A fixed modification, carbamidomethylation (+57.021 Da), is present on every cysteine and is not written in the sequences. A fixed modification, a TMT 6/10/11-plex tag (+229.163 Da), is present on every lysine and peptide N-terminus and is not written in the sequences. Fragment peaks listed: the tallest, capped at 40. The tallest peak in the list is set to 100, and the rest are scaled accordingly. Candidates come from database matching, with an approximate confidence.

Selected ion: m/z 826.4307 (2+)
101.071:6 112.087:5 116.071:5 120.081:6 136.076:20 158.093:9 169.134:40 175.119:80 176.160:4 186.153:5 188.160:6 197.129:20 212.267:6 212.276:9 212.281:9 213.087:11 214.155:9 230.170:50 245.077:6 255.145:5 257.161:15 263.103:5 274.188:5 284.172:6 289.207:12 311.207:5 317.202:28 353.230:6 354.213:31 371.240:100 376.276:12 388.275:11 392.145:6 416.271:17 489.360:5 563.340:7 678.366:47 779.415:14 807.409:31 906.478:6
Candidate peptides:
1. SVFDEVYPDPVR: 99%
Monoisotopic mass: 1650.8456 Da | Error: +0.7 ppm | Neutral mass: 1650.847 Da | Residues whose order the peaks leave open: Y7-D9
Ion assignments: 112.087: immonium R-NH3, 120.081: immonium F, 136.076: immonium Y, 158.093: y1-NH3+, 169.134: int(PV-CO), 175.119: y1+, 197.129: int(PV), 213.087: int(PD), 230.170: tag ion, 245.077: int(DE), 257.161: y2-NH3+, 263.103: int(FD), 274.188: y2+, 289.207: a1+, 317.202: b1+, 353.230: y3-H2O+, 354.213: y3-NH3+, 371.240: y3+, 388.275: a2+, 392.145: int(FDE), 416.271: b2+, 563.340: b3+, 678.366: b4+, 779.415: a5+, 807.409: b5+, 906.478: b6+

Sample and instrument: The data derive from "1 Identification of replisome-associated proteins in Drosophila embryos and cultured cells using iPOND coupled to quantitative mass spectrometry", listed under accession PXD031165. Species: Drosophila melanogaster. Sample conditions: material: whole embryos; time: 3-5 h after egg laying (post-MZT); extract: iPOND streptavidin pull-down of EdU-labelled nascent chromatin; multiplexed conditions: EdU pulse and thymidine chase replicates. The sample was digested using trypsin. Fragmentation technique: HCD.